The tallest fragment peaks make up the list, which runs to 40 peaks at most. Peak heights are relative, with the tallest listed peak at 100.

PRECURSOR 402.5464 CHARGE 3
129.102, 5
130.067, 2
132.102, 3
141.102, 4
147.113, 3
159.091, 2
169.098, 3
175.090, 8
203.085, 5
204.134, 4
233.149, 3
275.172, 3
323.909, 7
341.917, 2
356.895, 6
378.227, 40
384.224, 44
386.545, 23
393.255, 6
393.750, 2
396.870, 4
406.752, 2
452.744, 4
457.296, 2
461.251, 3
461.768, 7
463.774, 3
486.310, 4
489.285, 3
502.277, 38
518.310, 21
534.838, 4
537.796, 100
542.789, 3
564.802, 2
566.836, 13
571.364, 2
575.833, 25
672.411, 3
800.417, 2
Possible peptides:
  MAVRWTWAGK (99%)
Modified residues: none
Calculated monoisotopic mass: 1204.6175 Da
Error: -0.1 ppm
Share of listed intensity explained: 43%
Bonds covered: 7 of 9
Stretches of unproven order: R4-T6
Assignments: {"y1": 147.113, "y2": 204.134, "y3": 275.172, "y4": 461.251, "y7^2+": 452.744, "y8^2+": 502.277, "y9^2+": 537.796, "b2": 203.085, "y1-H2O": 129.102, "a2": 175.090, "precursor-NH3^3+": 396.870, "imm W": 159.091}

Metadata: Recorded for this sample: run type: standard. Spectra were acquired by HCD fragmentation. Origin: chemical peptide synthesis.